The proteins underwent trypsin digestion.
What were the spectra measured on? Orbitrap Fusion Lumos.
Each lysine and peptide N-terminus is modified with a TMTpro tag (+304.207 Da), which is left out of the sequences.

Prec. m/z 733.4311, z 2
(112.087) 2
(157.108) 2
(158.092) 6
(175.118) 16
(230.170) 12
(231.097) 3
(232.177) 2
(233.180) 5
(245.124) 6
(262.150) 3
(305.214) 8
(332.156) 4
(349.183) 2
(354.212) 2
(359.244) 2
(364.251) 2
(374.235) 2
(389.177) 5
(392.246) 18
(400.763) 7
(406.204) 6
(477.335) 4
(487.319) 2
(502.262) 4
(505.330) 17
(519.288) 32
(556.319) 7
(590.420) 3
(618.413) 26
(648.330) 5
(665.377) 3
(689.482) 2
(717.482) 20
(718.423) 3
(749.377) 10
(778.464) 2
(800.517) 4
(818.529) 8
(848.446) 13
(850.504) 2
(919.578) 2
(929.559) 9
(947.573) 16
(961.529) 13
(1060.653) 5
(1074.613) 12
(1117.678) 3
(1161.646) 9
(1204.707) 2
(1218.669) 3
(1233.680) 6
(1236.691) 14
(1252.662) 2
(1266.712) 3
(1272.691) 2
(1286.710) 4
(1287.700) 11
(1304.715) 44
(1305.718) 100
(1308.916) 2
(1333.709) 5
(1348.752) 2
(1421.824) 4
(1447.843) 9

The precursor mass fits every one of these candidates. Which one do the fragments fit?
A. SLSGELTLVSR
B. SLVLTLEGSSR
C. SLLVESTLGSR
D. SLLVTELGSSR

Chosen: D (SLLVTELGSSR). Tally of matched b and y ions: 7 for A, 15 for B, 11 for C and 19 for D.

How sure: 99%
Marked peaks:
| m/z | ion |
|---|---|
| 175.118 | y(1)+ |
| 262.150 | y(2)+ |
| 349.183 | y(3)+ |
| 406.204 | y(4)+ |
| 519.288 | y(5)+ |
| 648.330 | y(6)+ |
| 749.377 | y(7)+ |
| 848.446 | y(8)+ |
| 961.529 | y(9)+ |
| 1074.613 | y(10)+ |
| 392.246 | b(1)+ |
| 505.330 | b(2)+ |
| 618.413 | b(3)+ |
| 717.482 | b(4)+ |
| 818.529 | b(5)+ |
| 947.573 | b(6)+ |
| 1060.653 | b(7)+ |
| 1117.678 | b(8)+ |
| 1204.707 | b(9)+ |
| 157.108 | y(1)-H2O+ |
| 158.092 | y(1)-NH3+ |
| 245.124 | y(2)-NH3+ |
| 332.156 | y(3)-NH3+ |
| 389.177 | y(4)-NH3+ |
| 502.262 | y(5)-NH3+ |
| 487.319 | b(2)-H2O+ |
| 800.517 | b(5)-H2O+ |
| 929.559 | b(6)-H2O+ |
| 364.251 | a(1)+ |
| 477.335 | a(2)+ |
| 590.420 | a(3)+ |
| 689.482 | a(4)+ |
| 919.578 | a(6)+ |
| 231.097 | int(TE) |
| 112.087 | Imm-R-NH3 |
| 305.214 | cleaved tag |